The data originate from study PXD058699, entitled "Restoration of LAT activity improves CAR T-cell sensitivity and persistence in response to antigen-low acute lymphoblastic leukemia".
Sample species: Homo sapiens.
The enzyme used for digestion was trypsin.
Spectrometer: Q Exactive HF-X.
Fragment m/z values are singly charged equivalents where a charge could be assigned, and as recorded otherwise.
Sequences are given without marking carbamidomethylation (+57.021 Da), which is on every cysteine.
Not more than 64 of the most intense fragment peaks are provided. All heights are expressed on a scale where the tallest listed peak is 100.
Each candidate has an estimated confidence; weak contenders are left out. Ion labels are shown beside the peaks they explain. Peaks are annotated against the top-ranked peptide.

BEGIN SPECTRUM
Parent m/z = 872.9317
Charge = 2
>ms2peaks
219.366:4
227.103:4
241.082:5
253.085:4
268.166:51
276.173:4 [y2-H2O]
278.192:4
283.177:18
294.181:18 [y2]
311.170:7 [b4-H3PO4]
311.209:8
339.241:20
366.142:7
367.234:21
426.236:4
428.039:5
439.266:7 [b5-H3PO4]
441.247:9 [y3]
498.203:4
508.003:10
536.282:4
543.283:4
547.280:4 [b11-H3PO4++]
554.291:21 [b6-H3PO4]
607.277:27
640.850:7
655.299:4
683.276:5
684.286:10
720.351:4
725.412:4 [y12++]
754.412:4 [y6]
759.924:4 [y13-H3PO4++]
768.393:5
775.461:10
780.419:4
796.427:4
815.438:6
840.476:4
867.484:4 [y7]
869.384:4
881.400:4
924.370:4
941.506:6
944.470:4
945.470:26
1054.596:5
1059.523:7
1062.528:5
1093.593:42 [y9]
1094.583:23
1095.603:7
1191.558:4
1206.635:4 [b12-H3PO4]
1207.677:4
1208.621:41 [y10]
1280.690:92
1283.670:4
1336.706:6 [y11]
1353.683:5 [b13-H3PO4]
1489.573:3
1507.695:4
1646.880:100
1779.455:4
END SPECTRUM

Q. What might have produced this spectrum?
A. AGS(ph)LKDPEIAELFFK
Match confidence: 0.99

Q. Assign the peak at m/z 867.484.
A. That's y7 at m/z 867.484, in other words the last 7 residues (IAELFFK), charge 1+.

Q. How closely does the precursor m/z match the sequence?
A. The theoretical m/z is 872.9315, which gives an error of +0.2 ppm.

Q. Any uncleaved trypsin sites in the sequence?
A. Count: 1. Location: after K5.

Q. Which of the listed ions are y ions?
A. y2, y3, y6, y7, y9, y10, y11 and y12.